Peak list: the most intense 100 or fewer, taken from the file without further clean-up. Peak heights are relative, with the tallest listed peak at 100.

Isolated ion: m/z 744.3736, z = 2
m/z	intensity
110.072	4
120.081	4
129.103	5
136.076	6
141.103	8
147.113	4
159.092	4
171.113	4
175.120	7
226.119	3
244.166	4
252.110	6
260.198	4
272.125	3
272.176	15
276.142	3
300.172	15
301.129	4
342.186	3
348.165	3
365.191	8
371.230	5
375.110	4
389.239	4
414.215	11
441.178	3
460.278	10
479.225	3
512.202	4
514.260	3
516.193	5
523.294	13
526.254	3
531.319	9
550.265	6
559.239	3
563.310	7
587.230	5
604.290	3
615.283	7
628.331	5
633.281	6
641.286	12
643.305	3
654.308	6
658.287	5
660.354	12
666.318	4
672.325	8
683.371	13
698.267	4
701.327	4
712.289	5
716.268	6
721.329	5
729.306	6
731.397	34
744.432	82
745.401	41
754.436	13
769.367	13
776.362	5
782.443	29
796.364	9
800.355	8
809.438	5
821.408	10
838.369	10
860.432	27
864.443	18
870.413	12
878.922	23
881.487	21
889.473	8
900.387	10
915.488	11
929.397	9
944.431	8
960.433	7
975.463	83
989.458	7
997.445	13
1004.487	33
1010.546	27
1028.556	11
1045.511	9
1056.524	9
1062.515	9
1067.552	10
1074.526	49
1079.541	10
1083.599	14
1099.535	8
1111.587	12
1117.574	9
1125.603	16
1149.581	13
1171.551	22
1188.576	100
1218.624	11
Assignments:
129.10: y1-H2O
147.11: y1
159.09: Imm-W
260.20: y2
272.13: internal-AEA
272.18: a2
300.17: b2
371.23: y3-H2O
389.24: y3
414.22: b3
460.28: y4
479.23: y9-H2O++
531.32: y5
660.35: y6
731.40: y7
860.43: y8
975.46: y9
1056.52: y10-H2O
1074.53: y10
1171.55: y11-NH3
1188.58: y11
Putative peptide: LWNVDEAEAAEIK [secure]
PTMs: none
Elemental formula: C66H102N16O23
Calculated mass: 1486.7304 Da
Error: +1.5 ppm
Backbone bonds with an ion: 11 of 12
From protein: Microtubule-binding protein, putative (BN1205_001850, B6KHK8)
Position in protein: 130-142
Species: Toxoplasma gondii

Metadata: Species listed for the study: Homo sapiens and Toxoplasma gondii RH. Experimental condition: strain: RH AP2XII-1 mAID / AP2XI-2 mAID; material: infected human foreskin fibroblast cells; genotype: AP2XII-1 and AP2XI-2 conditional double knockdown (auxin-inducible degron); treatment: indole-3-acetic acid (AP2 depletion); time: 48 h; medium: DMEM with 10% fetal bovine serum. Digested with trypsin. The spectra were recorded on Q Exactive HF.